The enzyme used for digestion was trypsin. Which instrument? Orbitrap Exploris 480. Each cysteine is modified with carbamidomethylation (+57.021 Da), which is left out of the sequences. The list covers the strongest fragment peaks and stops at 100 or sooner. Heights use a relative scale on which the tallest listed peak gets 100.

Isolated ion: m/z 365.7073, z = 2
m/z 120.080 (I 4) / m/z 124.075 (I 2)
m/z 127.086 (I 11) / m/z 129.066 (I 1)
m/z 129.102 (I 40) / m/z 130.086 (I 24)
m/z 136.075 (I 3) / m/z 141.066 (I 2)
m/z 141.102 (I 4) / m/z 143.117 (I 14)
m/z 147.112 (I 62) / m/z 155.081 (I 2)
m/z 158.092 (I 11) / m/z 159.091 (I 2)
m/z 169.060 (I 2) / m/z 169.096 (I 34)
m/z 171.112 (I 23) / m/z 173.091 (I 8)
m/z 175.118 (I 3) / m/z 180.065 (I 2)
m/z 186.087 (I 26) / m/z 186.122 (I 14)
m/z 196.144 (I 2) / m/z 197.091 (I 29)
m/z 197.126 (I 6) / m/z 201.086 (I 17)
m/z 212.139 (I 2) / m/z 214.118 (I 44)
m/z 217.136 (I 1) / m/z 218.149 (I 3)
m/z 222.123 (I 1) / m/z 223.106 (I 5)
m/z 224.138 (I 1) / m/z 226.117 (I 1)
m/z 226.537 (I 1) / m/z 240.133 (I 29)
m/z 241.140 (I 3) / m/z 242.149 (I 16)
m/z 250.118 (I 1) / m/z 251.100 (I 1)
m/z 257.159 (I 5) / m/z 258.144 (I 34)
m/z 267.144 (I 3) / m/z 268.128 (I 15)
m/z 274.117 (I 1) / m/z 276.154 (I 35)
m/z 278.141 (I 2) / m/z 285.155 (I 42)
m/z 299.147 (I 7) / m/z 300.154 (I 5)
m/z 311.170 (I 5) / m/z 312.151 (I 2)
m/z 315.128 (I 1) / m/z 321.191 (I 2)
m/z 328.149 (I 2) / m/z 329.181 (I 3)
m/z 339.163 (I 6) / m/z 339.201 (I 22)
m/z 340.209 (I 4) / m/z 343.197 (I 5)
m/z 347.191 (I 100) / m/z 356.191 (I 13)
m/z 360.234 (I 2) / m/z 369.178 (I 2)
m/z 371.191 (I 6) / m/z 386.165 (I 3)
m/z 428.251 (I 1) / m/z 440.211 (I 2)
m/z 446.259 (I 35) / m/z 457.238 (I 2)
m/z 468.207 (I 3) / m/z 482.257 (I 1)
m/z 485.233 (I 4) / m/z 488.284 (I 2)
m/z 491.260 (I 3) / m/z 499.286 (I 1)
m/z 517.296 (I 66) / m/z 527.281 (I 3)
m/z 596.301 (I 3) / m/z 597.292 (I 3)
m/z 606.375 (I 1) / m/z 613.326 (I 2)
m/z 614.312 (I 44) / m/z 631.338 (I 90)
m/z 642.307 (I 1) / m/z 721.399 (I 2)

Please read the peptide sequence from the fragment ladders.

The precursor has m/z 365.7073 and charge 2+, which gives a neutral mass of 729.400 Da.

The y ions, taken from the C-terminus, build up from water plus a proton (19.018):
y1 147.112: +128.094 = K
y2 276.154: +129.042 = E
y3 347.191: +71.037 = A
y4 446.259: +99.068 = V
y5 517.296: +71.037 = A
y6 631.338: +114.042 = N
From: last y ion; to: whole peptide (MH+); difference: 99.07 = V

Start at 1.007 (a proton) and follow the b series from the N-terminus:
b2 214.118: +213.111 = possibly G + R, or N + V (order not shown)
b3 285.155: +71.037 = A

Spectrum assigned to VNAVAEK (calc. 729.402 Da).

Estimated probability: 0.99
Peak assignments: y(1) = 147.11; y(2) = 276.15; y(3) = 347.19; y(4) = 446.26; y(5) = 517.30; y(6) = 631.34; b(2) = 214.12; b(3) = 285.16; y(1)-H2O = 129.10; y(1)-NH3 = 130.09; y(2)-H2O = 258.14; y(3)-H2O = 329.18; y(4)-H2O = 428.25; y(5)-H2O = 499.29; y(6)-H2O = 613.33; y(6)-NH3 = 614.31; b(2)-NH3 = 197.09; b(3)-H2O = 267.14; b(3)-NH3 = 268.13; a(2) = 186.12; a(3) = 257.16; int(AV-CO) = 143.12; int(NA-CO) = 158.09; int(AV) = 171.11; int(AE-CO) = 173.09; int(NA) = 186.09; int(AE) = 201.09; int(AVA) = 242.15; int(VAE) = 300.15; int(NAVA) = 356.19; int(AVAE) = 371.19